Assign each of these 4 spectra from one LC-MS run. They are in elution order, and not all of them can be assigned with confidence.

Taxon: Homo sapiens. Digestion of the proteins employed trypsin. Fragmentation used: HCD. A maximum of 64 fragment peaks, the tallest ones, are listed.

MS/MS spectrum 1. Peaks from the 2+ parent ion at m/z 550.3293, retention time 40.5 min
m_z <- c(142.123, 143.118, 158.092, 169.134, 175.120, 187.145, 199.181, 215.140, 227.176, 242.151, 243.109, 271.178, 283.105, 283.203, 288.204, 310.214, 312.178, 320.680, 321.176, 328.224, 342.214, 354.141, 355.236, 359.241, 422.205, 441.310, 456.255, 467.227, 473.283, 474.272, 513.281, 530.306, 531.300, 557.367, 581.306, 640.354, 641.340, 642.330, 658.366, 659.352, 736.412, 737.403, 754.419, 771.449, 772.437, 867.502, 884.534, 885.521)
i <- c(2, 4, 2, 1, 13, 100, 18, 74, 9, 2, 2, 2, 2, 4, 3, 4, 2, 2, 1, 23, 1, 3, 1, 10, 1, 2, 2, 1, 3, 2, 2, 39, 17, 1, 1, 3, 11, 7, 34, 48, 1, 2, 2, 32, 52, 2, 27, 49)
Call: TLLLQ[Deamidated]GNALR
Probability: 0.95
Other candidates: n/a
Fragment matches: 187.15: a2, 215.14: b2, 772.44: y7, 885.52: y8, 659.35: y6, 530.31: y5, 328.22: b3, 199.18: int(LL-CO), 175.12: y1, 359.24: y3, 227.18: int(LL), 310.21: b3-H2O, 288.20: y2, 473.28: y4, 243.11: int(GNA), 271.18: y2-NH3, 456.26: y4-NH3, 158.09: y1-NH3, 441.31: b4, 513.28: y5-NH3, 342.21: y3-NH3

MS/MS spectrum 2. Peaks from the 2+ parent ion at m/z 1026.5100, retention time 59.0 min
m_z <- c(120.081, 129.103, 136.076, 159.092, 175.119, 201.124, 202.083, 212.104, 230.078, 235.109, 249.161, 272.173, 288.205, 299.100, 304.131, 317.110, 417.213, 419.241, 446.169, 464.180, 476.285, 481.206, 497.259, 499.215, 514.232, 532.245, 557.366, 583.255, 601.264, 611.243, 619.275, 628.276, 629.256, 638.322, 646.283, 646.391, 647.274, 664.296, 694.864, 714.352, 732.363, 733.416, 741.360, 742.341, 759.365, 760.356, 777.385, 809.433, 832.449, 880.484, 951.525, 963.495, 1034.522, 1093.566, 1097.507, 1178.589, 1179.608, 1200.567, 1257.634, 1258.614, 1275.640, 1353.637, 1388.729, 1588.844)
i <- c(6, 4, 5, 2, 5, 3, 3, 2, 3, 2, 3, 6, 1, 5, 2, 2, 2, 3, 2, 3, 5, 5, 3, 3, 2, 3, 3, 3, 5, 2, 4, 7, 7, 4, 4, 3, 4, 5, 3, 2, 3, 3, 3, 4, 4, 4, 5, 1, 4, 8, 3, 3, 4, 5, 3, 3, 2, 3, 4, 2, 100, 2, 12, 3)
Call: NN[Deamidated]SFSLLPGSAMGGLETSLR
Probability: 0.70
Other candidates: N[Deamidated]NSFSLLPGSAMGGLETSLR [0.25]
The site of the modification is ambiguous.
Fragment matches, assuming the first: 1275.64: y13, 1388.73: y14, 120.08: imm F, 175.12: y1, 299.10: b3-H2O, 664.30: b6, 476.29: y4, 777.39: b7, 832.45: y8, 646.28: b6-H2O, 647.27: b6-NH3, 760.36: b7-NH3, 759.37: b7-H2O, 1257.63: y13-H2O, 638.32: y13^2+, 963.50: y9, 230.08: b2, 1588.84: y16, 464.18: b4, 201.12: int(SL), 694.86: y14^2+, 202.08: a2, 1178.59: y12, 1258.61: y13-NH3, 446.17: b4-H2O, 317.11: b3, 235.11: int(SF), 288.21: y2

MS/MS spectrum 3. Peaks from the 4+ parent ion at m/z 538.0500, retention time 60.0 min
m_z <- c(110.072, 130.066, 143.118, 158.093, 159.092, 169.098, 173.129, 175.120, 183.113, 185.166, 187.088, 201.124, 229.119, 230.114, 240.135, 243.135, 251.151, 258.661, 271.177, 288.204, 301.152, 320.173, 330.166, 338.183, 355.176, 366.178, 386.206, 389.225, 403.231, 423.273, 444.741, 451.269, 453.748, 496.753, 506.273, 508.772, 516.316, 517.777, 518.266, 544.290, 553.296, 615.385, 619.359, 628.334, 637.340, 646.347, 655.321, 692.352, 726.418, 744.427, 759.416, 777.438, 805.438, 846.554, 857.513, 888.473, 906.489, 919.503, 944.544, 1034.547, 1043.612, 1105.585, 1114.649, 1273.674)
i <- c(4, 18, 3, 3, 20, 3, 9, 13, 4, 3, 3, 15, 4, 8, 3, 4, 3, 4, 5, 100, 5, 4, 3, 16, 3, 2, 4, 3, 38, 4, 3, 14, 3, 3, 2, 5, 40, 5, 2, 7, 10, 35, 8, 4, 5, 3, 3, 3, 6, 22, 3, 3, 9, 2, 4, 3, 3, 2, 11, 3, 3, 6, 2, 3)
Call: LSHLPAWTQAVSLEVLDLR via the M+1 peak
Probability: 0.90
Other candidates: n/a
Fragment matches: 288.20: y2, 516.32: y4, 403.23: y3, 615.39: y5, 744.43: y6, 159.09: imm W, 338.18: b3, 201.12: b2, 451.27: b4, 175.12: y1, 944.54: y8, 553.30: b10^2+, 173.13: a2, 805.44: b7, 230.11: int(TQ), 619.36: b6, 544.29: b10-H2O^2+, 726.42: y6-H2O, 1105.59: b10, 301.15: int(TQA), 508.77: b9-H2O^2+, 271.18: y2-NH3, 637.34: b12-H2O^2+, 517.78: b9^2+, 229.12: int(EV), 423.27: a4, 110.07: imm H, 857.51: y7, 320.17: b3-H2O, 183.11: b2-H2O, 243.14: int(LE), 258.66: y4^2+, 386.21: y3-NH3, 906.49: b8, 444.74: b8-H2O^2+, 453.75: b8^2+, 330.17: int(SLE), 158.09: y1-NH3, 1273.67: b12-H2O, 251.15: int(HL), 1034.55: b9, 655.32: int(PAWTQA), 888.47: b8-H2O, 169.10: int(PA), 1043.61: y9, 646.35: b12^2+, 355.18: int(PAW), 1114.65: y10

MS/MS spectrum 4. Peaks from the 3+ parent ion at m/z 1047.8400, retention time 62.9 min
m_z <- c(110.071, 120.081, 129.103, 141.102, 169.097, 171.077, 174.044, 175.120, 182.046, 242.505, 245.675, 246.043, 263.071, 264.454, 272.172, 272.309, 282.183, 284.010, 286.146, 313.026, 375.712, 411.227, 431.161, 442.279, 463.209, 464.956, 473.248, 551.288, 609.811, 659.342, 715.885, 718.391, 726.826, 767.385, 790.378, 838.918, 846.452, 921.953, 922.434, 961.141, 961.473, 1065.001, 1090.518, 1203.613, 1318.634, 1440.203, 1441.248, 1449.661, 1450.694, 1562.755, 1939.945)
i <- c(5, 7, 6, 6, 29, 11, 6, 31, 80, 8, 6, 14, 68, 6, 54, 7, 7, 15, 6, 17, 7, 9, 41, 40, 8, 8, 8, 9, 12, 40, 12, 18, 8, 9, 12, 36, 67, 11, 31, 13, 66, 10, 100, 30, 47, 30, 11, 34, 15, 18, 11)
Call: DM[Oxidation]PALEQLDLHSNVLMDIEDGAFEGLPR
Probability: 0.90
Other candidates: n/a
Fragment matches: 1090.52: y10, 263.07: b2, 846.45: y8, 961.47: y9, 272.17: y2, 1318.63: y12, 431.16: b4, 442.28: y4, 1449.66: y13, 175.12: y1, 1203.61: y11, 169.10: int(PA), 1562.76: y14, 718.39: y6, 790.38: b14^2+, 411.23: int(PALE), 473.25: int(LMDI), 120.08: imm F, 282.18: int(PAL), 141.10: int(PA-CO), 110.07: imm H